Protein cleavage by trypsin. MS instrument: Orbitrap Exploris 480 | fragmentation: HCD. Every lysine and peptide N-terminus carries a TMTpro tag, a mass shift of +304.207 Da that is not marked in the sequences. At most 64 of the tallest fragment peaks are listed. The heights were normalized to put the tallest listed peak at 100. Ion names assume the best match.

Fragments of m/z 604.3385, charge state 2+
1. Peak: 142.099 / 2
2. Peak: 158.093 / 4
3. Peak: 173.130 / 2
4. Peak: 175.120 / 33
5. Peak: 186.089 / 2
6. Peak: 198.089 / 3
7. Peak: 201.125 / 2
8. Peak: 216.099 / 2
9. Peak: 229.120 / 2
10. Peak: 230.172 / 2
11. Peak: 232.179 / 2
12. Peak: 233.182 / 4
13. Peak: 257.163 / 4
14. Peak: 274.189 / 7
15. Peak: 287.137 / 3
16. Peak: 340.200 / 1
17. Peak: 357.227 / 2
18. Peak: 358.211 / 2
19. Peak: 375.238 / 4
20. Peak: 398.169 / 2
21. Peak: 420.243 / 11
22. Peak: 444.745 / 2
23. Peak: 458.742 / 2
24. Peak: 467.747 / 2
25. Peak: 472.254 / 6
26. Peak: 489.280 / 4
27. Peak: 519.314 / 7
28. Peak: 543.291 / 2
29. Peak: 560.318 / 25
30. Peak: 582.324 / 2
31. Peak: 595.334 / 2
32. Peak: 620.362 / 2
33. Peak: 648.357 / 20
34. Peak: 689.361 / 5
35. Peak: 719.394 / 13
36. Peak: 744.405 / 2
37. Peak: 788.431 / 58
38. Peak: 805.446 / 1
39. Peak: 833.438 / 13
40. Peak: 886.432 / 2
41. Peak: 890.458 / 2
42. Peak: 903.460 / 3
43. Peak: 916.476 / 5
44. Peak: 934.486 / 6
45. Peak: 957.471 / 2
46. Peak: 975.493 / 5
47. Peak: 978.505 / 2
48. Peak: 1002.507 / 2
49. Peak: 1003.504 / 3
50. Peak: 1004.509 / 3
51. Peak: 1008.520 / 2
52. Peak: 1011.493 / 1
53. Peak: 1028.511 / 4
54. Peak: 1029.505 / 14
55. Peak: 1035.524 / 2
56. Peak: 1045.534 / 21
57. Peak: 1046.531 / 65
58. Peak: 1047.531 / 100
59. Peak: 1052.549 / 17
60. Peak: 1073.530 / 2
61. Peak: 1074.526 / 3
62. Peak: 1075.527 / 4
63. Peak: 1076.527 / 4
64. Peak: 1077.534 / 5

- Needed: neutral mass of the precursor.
  It comes to 1206.662 Da, via (m/z − 1.00728) × 2.

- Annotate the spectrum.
  158.09 -> y1-17 | 173.13 -> internal TV-28 | 175.12 -> y1 | 186.09 -> internal AN | 198.09 -> internal NT-18 | 201.13 -> internal TV | 216.10 -> internal NT | 229.12 -> internal VE | 257.16 -> y2-17 | 274.19 -> y2 | 287.14 -> internal ANT | 357.23 -> y3-18 | 358.21 -> y3-17 | 375.24 -> y3 | 420.24 -> b1 | 472.25 -> y4-17 | 489.28 -> y4 | 519.31 -> b2 | 543.29 -> y5-17 | 560.32 -> y5 | 595.33 -> parent-18^2 | 620.36 -> a3 | 648.36 -> b3 | 689.36 -> y6 | 719.39 -> b4 | 788.43 -> y7 | 805.45 -> a5 | 833.44 -> b5 | 916.48 -> b6-18 | 934.49 -> b6

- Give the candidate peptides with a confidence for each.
  DVEANTVR
Probability: 99%

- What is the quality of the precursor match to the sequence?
  The calculated m/z is 604.3337, so the error is +7.9 ppm.

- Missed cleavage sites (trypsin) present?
  It has none.

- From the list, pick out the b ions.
  b1, b2, b3, b4, b5 and b6.

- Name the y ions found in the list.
  y1, y2, y3, y4, y5, y6 and y7.